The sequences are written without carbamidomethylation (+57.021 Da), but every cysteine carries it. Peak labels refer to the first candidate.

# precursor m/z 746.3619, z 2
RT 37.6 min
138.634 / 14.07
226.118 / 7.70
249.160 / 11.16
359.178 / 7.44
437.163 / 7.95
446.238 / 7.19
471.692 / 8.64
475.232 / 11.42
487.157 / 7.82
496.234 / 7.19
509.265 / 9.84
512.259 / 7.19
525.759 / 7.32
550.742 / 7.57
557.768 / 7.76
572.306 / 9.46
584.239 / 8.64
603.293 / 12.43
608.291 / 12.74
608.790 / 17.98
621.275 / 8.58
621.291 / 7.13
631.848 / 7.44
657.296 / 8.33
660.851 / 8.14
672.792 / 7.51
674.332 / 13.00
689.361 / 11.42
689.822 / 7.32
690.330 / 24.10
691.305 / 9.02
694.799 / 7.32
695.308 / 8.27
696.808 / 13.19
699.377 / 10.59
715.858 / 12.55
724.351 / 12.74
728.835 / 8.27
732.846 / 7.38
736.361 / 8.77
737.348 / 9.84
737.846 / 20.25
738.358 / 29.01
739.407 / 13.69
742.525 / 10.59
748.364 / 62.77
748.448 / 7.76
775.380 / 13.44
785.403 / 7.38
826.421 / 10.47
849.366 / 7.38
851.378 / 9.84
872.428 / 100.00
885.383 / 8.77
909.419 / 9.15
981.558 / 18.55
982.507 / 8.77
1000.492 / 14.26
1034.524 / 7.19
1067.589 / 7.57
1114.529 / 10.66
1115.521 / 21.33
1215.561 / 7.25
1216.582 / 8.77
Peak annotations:
- 249.16: a2
- 475.23: y3
- 557.77: y9++
- 603.29: y4
- 608.29: y10++
- 608.79: y10++ M+1
- 657.30: y5-NH3
- 674.33: y5
- 689.82: y11++
- 737.85: precursor-NH3++
- 775.38: y6
- 872.43: y7
- 1000.49: y8
- 1114.53: y9
Peptide call: IYTNQPTAQYHR
Reliability: 0.99
Competing matches: none found
Modified residues: none; Chemical formula: C66H98N20O20; Calculated mass: 1490.7266 Da

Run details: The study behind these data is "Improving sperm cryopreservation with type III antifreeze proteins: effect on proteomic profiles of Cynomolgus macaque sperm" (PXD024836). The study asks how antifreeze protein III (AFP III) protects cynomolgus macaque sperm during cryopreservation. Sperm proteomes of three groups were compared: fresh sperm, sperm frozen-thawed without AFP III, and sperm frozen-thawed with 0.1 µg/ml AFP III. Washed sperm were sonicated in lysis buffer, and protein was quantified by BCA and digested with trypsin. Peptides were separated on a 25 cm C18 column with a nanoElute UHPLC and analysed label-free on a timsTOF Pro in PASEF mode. Experimental condition: organism: Macaca fascicularis; material: sperm. Digestion enzyme: trypsin. The measurements were made on timsTOF Pro.